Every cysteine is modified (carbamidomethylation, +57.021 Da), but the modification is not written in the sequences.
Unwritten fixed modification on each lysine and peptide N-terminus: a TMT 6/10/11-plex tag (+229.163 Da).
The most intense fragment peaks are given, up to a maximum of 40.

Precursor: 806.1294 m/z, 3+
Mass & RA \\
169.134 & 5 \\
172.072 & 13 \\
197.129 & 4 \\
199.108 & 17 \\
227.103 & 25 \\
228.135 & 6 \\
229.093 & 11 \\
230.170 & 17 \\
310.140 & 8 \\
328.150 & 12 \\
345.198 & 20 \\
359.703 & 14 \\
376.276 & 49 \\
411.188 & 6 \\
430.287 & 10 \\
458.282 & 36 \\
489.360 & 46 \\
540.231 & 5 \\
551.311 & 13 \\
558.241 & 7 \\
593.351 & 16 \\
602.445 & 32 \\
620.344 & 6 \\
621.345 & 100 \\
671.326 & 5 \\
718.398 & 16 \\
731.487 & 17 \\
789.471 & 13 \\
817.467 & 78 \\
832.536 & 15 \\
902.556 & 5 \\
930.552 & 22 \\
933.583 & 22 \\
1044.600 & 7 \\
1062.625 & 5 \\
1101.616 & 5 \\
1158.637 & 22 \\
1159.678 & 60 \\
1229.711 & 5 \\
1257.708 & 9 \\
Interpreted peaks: 376.276 y1 +K, 489.360 y2 +L, 602.445 y3 +L, 731.487 y4 +E, 832.536 y5 +T, 933.583 y6 +T, 1062.625 y7 +E, 1159.678 y8 +P, 345.198 b1 +D, 458.282 b2 +L, 621.345 b3 +Y, 718.398 b4 +P, 817.467 b5 +V, 930.552 b6 +I, 1044.600 b7 +N, 1101.616 b8 +G, 1158.637 b9 +G, 1257.708 b10 +V, 430.287 a2, 593.351 a3, 789.471 a5, 902.556 a6, 1229.711 a10, 169.134 int. PV-CO, 172.072 int. NG, 197.129 int. PV, 199.108 int. PE-CO, 227.103 int. PE, 228.135 int. IN, 229.093 int. NGG, 310.140 int. PET-H2O, 328.150 int. PET, 558.241 int. PETTE, 671.326 int. PETTEL, 230.170 tag ion
Sequence: DLYPVINGGVPETTELLK (prob. 0.99)
Mods: only the fixed ones; Molecular formula: C105[13C]8H184N22[15N]2O33; Monoisotopic mass: 2415.3667 Da; Precursor error: -0.1 ppm; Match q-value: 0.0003; Protein match: Aldehyde dehydrogenase, dimeric NADP-preferring (ALDH3A1, P30838); Protein positions: 161-178; Protein's organism: Homo sapiens; Order taken from the database: none

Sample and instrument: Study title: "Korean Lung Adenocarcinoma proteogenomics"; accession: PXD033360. Source organism: Homo sapiens. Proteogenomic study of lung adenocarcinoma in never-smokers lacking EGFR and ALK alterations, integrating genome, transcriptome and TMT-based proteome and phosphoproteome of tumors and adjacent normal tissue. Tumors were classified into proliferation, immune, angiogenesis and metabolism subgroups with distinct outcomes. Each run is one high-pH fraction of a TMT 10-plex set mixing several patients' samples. Sample details: material: lung tissue; clinical group: never-smoker lung adenocarcinoma without EGFR or ALK alteration; extract: tryptic peptides, high-pH reversed-phase fraction, global proteome; fraction: 18. Enzyme: trypsin. Setup: Q Exactive, HCD.